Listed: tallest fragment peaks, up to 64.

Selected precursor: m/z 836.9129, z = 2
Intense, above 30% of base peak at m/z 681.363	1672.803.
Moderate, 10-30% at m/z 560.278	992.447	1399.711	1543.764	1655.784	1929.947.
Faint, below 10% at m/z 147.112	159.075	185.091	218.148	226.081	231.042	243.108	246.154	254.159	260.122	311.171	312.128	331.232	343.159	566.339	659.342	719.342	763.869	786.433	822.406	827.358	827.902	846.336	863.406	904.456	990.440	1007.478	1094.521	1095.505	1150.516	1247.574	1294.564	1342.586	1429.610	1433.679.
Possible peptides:
  RPGAALDPGC[+305.0682]VLAK	very low, 35%
  none of these	moderate, 65%
Precursor neutral mass: 1671.811 Da
Peaks accounted for:
1672.803: precursor
681.363: b7
992.447: y7
827.902: precursor-18(2+)
218.148: y2
147.112: y1
1342.586: b11
331.232: y3
254.159: b2
566.339: b6

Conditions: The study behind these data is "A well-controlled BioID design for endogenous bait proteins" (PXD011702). The specimen is from Homo sapiens. Conditions of this sample: strain: HCT116; material: cells; treatment: doxorubicin and biotin; dose: doxorubicin 1 µM; biotin 50 µM; time: 24 h; medium: McCoy's 5A with dialyzed FBS; extract: streptavidin enrichment of biotinylated proteins. Peptides were produced with trypsin as the protease. Acquisition was done on Q Exactive. The peak lists were processed by MaxQuant, which moves fragments of known charge to their 1+ m/z.